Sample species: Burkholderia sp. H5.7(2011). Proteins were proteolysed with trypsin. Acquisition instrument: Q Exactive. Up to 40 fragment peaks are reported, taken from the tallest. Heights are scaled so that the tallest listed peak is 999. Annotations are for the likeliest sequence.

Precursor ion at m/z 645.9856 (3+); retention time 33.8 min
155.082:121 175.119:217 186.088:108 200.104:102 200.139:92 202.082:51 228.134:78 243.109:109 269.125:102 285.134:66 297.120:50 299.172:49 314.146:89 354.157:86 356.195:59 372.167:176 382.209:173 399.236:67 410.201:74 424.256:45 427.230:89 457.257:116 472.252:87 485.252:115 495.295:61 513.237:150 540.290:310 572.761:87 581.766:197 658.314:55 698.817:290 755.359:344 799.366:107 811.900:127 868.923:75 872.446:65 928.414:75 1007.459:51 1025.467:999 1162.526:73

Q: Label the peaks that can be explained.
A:
| m/z | ion |
|---|---|
| 175.119 | y1 |
| 186.088 | int. AN |
| 200.104 | b3 |
| 200.139 | int. NL-CO |
| 228.134 | int. NL |
| 243.109 | int. GAN |
| 285.134 | int. FH |
| 297.120 | b4-NH3 |
| 299.172 | int. ANL |
| 314.146 | b4 |
| 354.157 | int. SFH-H2O |
| 356.195 | int. GANL |
| 372.167 | int. SFH |
| 399.236 | a5 |
| 410.201 | b5-NH3 |
| 427.230 | b5 |
| 485.252 | int. ISFH |
| 513.237 | y9^2 |
| 540.290 | y4 |
| 572.761 | y10-H2O^2 |
| 581.766 | y10^2 |
| 755.359 | y13^2 |
| 799.366 | y7 |
| 811.900 | y14^2 |
| 868.923 | y15^2 |
| 928.414 | y8 |
| 1007.459 | y9-H2O |
| 1025.467 | y9 |
| 1162.526 | y10 |

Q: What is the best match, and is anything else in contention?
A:
  AGANLISFHPEGSDHIDR (confidence 99%)

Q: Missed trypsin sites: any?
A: Missed sites: 0.

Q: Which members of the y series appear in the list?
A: y1, y4, y7, y8, y9, y10, y13, y14 and y15.

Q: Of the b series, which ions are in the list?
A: b3, b4 and b5.